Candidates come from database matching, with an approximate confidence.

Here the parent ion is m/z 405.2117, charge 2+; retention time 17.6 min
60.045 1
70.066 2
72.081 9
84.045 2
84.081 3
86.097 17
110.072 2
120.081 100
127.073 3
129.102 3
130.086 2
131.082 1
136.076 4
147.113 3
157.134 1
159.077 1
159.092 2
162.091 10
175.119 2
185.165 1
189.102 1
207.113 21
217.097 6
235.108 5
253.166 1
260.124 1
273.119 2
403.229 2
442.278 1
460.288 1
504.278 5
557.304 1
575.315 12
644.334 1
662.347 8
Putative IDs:
#1 FSATLRD, probability 99%
PTMs: none
Formula: C35H56N10O12
Calculated mass: 808.4079 Da
Precursor mass error: +1.1 ppm
Explained intensity: 78%
Bond coverage: 4 of 6
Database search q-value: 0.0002
Protein: Phenylalanine--tRNA ligase beta subunit (pheT, B6EN07)
Residues: 789-795
Measured neutral mass: 808.409 Da
Identified fragments: S immonium at 60.045, L/I immonium at 86.097, F immonium at 120.081, SA-CO internal at 131.082, SA internal at 159.077, a2 at 207.113, b2-H2O at 217.097, b2 at 235.108, SAT internal at 260.124, y2-NH3 at 273.119, y3 at 403.229, ATLR internal at 442.278, y4 at 504.278, y5-H2O at 557.304, y5 at 575.315, y6-H2O at 644.334, y6 at 662.347

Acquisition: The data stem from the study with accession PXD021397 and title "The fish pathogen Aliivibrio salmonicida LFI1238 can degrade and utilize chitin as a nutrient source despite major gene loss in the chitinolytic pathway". Sample origin: Aliivibrio salmonicida LFI1238. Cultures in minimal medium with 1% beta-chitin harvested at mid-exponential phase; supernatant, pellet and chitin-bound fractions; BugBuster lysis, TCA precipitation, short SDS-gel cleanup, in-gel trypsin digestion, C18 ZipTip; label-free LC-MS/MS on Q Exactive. Experimental condition: strain: LFI1238; medium: minimal medium with 1% beta-chitin as sole carbon source; time: mid-exponential phase. Digested with trypsin. These are HCD spectra acquired on Q Exactive.